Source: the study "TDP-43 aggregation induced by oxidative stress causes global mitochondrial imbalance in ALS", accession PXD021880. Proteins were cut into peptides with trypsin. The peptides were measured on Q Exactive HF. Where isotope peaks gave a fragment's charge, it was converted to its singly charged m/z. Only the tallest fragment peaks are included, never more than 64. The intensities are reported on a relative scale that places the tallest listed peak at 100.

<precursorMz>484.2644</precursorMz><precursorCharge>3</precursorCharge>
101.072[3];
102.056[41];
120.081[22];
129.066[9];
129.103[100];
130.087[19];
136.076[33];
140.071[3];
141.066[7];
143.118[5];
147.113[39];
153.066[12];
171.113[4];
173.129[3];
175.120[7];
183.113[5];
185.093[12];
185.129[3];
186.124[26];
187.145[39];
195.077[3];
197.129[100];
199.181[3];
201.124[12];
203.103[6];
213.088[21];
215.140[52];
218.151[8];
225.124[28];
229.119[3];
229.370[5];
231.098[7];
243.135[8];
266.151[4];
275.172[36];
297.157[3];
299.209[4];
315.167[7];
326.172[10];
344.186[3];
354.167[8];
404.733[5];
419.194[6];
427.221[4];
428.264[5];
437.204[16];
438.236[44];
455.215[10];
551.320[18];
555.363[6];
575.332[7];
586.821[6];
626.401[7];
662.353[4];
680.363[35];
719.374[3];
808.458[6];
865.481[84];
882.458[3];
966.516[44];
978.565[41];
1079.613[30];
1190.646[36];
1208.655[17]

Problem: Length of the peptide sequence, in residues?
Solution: 13 residues.

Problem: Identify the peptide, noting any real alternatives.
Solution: ELETLGKELYGAK (99%)

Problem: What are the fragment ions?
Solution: y1-H2O+ = 129.103 | y8+ = 865.481 | a2+ = 215.140 | y4+ = 438.236 | a1+ = 102.056 | y9+ = 978.565 | y1+ = 147.113 | y3+ = 275.172 | y11-H2O+ = 1190.646 | y6+ = 680.363 | imm. Y = 136.076 | y10+ = 1079.613 | b2-H2O+ = 225.124 | GK internal = 186.124 | ET-H2O internal = 213.088 | y1-NH3+ = 130.087 | y5+ = 551.320 | y11+ = 1208.655 | y2-NH3+ = 201.124 | b4-H2O+ = 455.215 | GA internal = 129.066 | y2+ = 218.151 | b3-H2O+ = 354.167 | b2+ = 243.135 | ET internal = 231.098 | GKE internal = 315.167 | ET-CO internal = 203.103 | y7+ = 808.458 | y7++ = 404.733 | LG-CO internal = 143.118 | y6-H2O+ = 662.353 | LG internal = 171.113 | LGK internal = 299.209 | GA-CO internal = 101.072 | GKE-H2O internal = 297.157 | a3+ = 344.186 | b8-H2O+ = 882.458

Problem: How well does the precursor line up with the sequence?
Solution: From the calculated m/z, 484.2644, an error of -0.1 ppm follows.

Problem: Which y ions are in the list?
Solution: y1, y2, y3, y4, y5, y6, y7, y8, y9, y10 and y11.

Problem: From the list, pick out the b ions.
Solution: b2.

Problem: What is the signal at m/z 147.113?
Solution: m/z 147.113 is assigned as y1+, that is, the last residue (K), charge 1+.